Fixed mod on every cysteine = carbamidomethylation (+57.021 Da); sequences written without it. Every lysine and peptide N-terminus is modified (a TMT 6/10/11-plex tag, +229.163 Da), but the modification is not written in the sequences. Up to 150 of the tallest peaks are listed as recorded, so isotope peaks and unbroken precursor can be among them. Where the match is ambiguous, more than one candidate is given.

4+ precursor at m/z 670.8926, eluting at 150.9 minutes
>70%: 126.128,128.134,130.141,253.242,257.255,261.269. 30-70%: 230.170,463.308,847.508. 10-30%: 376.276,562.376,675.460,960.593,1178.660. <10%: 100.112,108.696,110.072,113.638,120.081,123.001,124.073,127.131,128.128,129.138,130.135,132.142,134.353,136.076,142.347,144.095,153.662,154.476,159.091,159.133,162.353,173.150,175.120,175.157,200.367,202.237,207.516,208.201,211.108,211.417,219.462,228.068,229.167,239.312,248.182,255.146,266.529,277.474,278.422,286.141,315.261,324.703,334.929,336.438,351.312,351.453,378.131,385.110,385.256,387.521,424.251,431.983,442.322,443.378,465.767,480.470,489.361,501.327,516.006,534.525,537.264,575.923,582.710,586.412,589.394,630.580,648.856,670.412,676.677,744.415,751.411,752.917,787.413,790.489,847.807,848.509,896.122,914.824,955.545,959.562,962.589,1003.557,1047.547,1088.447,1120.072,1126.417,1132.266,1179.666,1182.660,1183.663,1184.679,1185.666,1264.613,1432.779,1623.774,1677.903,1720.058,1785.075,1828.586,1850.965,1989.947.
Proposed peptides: {"GKAEDKWSMIGDLVSK": 0.99}
PTMs: only the fixed ones | Elemental formula: C109[13C]16H206N24[15N]4O33S | Theoretical neutral mass: 2679.5441 Da | Share of listed intensity explained: 49% | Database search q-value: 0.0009 | Protein match: adenylate kinase (MGAL_10B065799, A0A8B6BEU5) | Location: 231-246 | Species: Mytilus galloprovincialis
Peak annotations: tag reporter at 126.128 | tag reporter at 127.131 | tag reporter at 128.128 | tag reporter at 128.134 | tag reporter at 129.138 | tag reporter at 130.135 | tag reporter at 130.141 | imm W at 159.091 | intact tag at 230.170 | internal IGD at 286.141 | y1 at 376.276 | y2 at 463.308 | y3 at 562.376 | y4 at 675.460 | y5 at 790.489 | y6 at 847.508 | y6 13C at 848.509 | b5 at 959.562 | y7 at 960.593 | b12^2+ at 1003.557 | y9 at 1178.660 | y9 13C at 1179.666

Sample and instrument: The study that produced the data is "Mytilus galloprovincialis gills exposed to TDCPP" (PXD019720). Source species: Mytilus galloprovincialis. Sample conditions: run type: fraction series; material: gills; mixed conditions: control, solvent control (acetone) and TDCPP 10 µg/L at 7 and 28 days; extract: high pH reversed-phase peptide fraction; fraction: fraction 7. Enzyme used for proteolysis: trypsin. MS used: LTQ Orbitrap Elite.